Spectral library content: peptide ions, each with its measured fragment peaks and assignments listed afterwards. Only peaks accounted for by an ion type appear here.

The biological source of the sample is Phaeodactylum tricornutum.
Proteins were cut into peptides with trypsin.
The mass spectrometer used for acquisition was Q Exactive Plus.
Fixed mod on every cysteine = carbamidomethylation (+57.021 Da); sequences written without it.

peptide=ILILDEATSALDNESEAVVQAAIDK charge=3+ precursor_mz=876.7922
185.128 22.20 AL internal
189.086 6.55 TS internal
199.071 8.79 ES-H2O internal
199.180 84.06 a2
200.102 6.87 QA internal
201.123 13.78 LD-CO internal
217.081 14.61 ES internal
227.175 100.00 b2
228.134 8.22 VQ internal
229.118 23.94 LD internal
230.078 7.32 DN internal
244.092 28.64 NE internal
245.075 8.22 DE internal
256.163 5.19 AAI internal
262.140 47.69 y2
270.109 6.43 SEA-H2O internal
271.142 9.17 QAA internal
288.119 7.74 SEA internal
340.258 35.65 b3
342.202 9.10 ILD internal
370.208 11.40 VQAA internal
375.222 34.14 y3
413.243 6.71 y8-H2O^2+
446.259 25.41 y4
517.298 49.71 y5
628.331 21.69 y6-NH3
645.354 37.51 y6
744.425 81.99 y7
843.488 39.37 y8
914.527 45.59 y9
1043.571 27.31 y10
1130.597 55.42 y11
Confidence: 0.99